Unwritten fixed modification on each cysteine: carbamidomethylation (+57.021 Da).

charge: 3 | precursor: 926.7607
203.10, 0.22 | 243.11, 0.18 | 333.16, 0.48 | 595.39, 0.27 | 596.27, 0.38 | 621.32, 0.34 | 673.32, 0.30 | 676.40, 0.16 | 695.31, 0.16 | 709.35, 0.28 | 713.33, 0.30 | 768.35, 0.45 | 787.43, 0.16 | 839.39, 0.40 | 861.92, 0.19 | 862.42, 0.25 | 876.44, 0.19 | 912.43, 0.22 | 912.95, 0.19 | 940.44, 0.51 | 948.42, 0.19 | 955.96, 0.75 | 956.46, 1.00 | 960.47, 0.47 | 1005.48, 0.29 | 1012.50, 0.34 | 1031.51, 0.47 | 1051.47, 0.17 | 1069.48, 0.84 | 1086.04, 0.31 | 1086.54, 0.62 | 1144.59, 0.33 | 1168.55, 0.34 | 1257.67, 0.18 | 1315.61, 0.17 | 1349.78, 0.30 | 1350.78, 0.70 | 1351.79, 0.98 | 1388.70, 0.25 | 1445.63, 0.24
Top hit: AGNFGPSVW[+31.9898]DEGLTFVETAM[+15.9949]SSGGSVK - low
Precursor neutral mass: 2777.260 Da
Matched peaks: 243.11 b3 | 621.32 y7 | 713.33 b8-17 | 768.35 y8 | 839.39 y9 | 876.44 y10-64 | 940.44 y10 | 948.42 b9 | 1005.48 y11-64 | 1051.47 y11-18 | 1069.48 y11 | 1168.55 y12 | 1315.61 y13 | 1445.63 b14-18

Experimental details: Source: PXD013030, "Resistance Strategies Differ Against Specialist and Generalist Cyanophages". Conditions of this sample: organism: Synechococcus; treatment: cyanophage infection. The proteins had been digested by trypsin. Fragmentation was carried out by HCD, with Q Exactive as the instrument.